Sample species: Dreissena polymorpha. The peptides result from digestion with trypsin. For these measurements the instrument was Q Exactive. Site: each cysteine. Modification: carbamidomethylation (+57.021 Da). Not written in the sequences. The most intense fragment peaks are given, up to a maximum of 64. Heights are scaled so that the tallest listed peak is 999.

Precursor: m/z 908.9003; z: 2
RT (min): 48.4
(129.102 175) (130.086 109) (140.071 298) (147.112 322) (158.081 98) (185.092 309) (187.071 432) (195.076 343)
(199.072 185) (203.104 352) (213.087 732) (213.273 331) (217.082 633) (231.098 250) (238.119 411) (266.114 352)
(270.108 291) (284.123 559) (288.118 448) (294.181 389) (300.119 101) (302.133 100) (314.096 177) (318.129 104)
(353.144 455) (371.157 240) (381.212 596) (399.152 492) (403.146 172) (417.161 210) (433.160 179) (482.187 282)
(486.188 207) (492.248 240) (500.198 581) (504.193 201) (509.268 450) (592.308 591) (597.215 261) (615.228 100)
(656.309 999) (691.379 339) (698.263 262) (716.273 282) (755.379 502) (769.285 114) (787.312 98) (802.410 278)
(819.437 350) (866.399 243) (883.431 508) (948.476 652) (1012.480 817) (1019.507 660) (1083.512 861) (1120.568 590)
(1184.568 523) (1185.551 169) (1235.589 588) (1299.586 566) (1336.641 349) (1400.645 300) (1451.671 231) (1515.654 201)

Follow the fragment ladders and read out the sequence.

The neutral mass is 1815.786 Da for the 2+ precursor at m/z 908.9003.

Reading from the C-terminal end, the y series starts at water plus a proton (19.018):
y1 147.112: +128.094 = K
y2 294.181: +147.069 = F
y3 381.212: +87.031 = S
y4 509.268: +128.056 = Q
y5 656.309: +147.041 = M(+15.99)
y6 755.379: +99.070 = V
y7 883.431: +128.052 = Q
y8 1012.480: +129.049 = E
y9 1083.512: +71.032 = A
y10 1184.568: +101.056 = T
y11 1299.586: +115.018 = D
y12 1400.645: +101.059 = T
y13 1515.654: +115.009 = D
What remains between the final y ion and the whole peptide (MH+)? 301.14 = residues left unassigned

Series: b; read from: N-terminus; start: a proton (1.007):
b2 231.098: +230.091 = possibly E + T, or M + V
b3 302.133: +71.035 = A
b4 417.161: +115.028 = D

Together the steps give (230.091 Da)ADTDTAEQVM[Oxidation]QSFK, with each open stretch written as its mass.

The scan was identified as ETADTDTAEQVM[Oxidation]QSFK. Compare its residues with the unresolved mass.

The gap of 230.091 is ET, calculated 230.090.
Total: 1815.783 Da calculated, 1815.786 Da from the precursor.

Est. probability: 99%
Peak labels: y(1) 147.112, y(2) 294.181, y(3) 381.212, y(4) 509.268, y(5) 656.309, y(6) 755.379, y(7) 883.431, y(8) 1012.480, y(9) 1083.512, y(10) 1184.568, y(11) 1299.586, y(12) 1400.645, y(13) 1515.654, b(2) 231.098, b(3) 302.133, b(4) 417.161, y(1)-H2O 129.102, y(1)-NH3 130.086, y(4)-NH3 492.248, y(5)-CH4SO 592.308, y(6)-CH4SO 691.379, y(7)-CH4SO 819.437, y(7)-NH3 866.399, y(8)-CH4SO 948.476, y(9)-CH4SO 1019.507, y(10)-CH4SO 1120.568, y(11)-CH4SO 1235.589, y(12)-CH4SO 1336.641, y(13)-CH4SO 1451.671, b(2)-H2O 213.087, b(3)-H2O 284.123, b(4)-H2O 399.152, b(5)-H2O 500.198, b(6)-H2O 615.228, b(7)-H2O 716.273, b(8)-H2O 787.312, a(2) 203.104, int AD 187.071, int DT-H2O 199.072, int DT 217.082, int TAD-H2O 270.108, int TAD 288.118, int TDT-H2O 300.119, int TDT 318.129, int ADTD 403.146